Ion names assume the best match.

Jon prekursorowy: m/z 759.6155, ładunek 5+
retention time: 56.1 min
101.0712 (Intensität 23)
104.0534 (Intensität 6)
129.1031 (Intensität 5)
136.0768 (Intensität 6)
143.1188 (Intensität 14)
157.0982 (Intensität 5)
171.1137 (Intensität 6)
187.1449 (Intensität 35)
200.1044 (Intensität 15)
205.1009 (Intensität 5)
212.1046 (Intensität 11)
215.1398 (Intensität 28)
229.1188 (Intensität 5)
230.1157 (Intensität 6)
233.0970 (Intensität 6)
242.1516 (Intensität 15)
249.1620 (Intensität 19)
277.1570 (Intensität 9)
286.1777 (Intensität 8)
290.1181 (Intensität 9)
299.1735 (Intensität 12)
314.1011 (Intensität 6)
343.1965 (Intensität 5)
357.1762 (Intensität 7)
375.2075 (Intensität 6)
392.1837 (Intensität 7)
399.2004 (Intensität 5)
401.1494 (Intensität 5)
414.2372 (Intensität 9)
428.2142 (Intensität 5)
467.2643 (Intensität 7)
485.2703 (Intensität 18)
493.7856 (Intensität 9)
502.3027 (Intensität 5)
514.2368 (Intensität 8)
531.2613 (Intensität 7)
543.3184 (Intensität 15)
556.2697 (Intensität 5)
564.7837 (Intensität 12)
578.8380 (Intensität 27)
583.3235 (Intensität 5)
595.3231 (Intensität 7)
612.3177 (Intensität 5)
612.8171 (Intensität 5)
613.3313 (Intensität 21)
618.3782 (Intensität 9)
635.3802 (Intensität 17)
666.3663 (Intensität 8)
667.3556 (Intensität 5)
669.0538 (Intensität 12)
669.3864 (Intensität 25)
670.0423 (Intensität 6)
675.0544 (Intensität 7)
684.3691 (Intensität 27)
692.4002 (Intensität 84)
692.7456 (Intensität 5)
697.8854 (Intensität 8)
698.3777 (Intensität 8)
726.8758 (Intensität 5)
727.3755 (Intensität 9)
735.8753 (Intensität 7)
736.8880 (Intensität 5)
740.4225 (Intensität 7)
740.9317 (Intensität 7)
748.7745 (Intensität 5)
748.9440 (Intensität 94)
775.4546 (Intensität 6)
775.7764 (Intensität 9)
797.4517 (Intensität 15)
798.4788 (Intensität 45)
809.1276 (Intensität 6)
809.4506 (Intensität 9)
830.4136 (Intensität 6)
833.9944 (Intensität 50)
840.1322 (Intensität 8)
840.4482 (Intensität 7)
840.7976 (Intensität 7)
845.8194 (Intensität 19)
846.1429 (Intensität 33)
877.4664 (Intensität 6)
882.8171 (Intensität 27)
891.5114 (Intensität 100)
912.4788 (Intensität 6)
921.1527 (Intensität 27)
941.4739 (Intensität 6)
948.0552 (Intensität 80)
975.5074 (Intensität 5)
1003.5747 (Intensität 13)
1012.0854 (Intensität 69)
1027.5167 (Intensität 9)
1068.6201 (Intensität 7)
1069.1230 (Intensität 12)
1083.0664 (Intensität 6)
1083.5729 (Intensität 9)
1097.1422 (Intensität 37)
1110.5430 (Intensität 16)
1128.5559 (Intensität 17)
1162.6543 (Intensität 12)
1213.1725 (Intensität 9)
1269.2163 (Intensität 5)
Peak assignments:
m/z 618.3782: y5+
m/z 493.7856: y8++
m/z 543.3184: y9++
m/z 578.8380: y10++
m/z 635.3802: y11++
m/z 692.4002: y12++
m/z 748.9440: y13++
m/z 798.4788: y14++
m/z 833.9944: y15++
m/z 891.5114: y16++
m/z 948.0552: y17++
m/z 1012.0854: y18++
m/z 675.0544: y18+++
m/z 1068.6201: y19++
m/z 1097.1422: y20++
m/z 1162.6543: y21++
m/z 1213.1725: y22++
m/z 809.1276: y22+++
m/z 215.1398: b2+
m/z 286.1777: b3+
m/z 414.2372: b4+
m/z 485.2703: b5+
m/z 613.3313: b6+
m/z 684.3691: b7+
m/z 797.4517: b8+
m/z 912.4788: b9+
m/z 1027.5167: b10+
m/z 1128.5559: b11+
m/z 740.4225: y13-NH3++
m/z 1003.5747: y18-NH3++
m/z 467.2643: b5-H2O+
m/z 595.3231: b6-H2O+
m/z 666.3663: b7-H2O+
m/z 1110.5430: b11-H2O+
m/z 187.1449: a2+
m/z 143.1188: int. GI-CO
m/z 171.1137: int. GI
m/z 200.1044: int. AQ
m/z 205.1009: int. TM-CO
m/z 212.1046: int. QT-H2O
m/z 229.1188: int. LD
m/z 230.1157: int. QT
m/z 233.0970: int. TM
m/z 242.1516: int. LQ
m/z 290.1181: int. TMG
m/z 299.1735: int. GIQ
m/z 343.1965: int. TLQ
m/z 357.1762: int. QLD
m/z 399.2004: int. AQAQ
m/z 428.2142: int. QALD
m/z 101.0712: imm. Q
m/z 104.0534: imm. M
m/z 1069.1230: y19++ isotope
Matches: {"TLAQAQALDDTLQTMGIQLDAVINIAVPRDKLMAR": "near certain, 99%"}
Monoisotopic mass: 3793.0230 Da
Bonds covered: 26 of 34
Source protein: Adenylate kinase (adk, A0A1M6DJV5)
Residues: 89-123
Residues the ladder does not order: T1-L2, L12-Q13, P28-D30, K31-R35

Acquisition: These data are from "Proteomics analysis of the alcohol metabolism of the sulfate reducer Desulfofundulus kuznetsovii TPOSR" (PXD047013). Species: Desulfofundulus sp. TPOSR. The sample: strain: TPOSR (DSM 110707); genome: GCF_011393055.1; material: cells; treatment: lactate (20 mM) as electron donor; time: mid-exponential phase. Proteins were cut into peptides with trypsin. Recorded with HCD fragmentation (instrument: Orbitrap Exploris 480).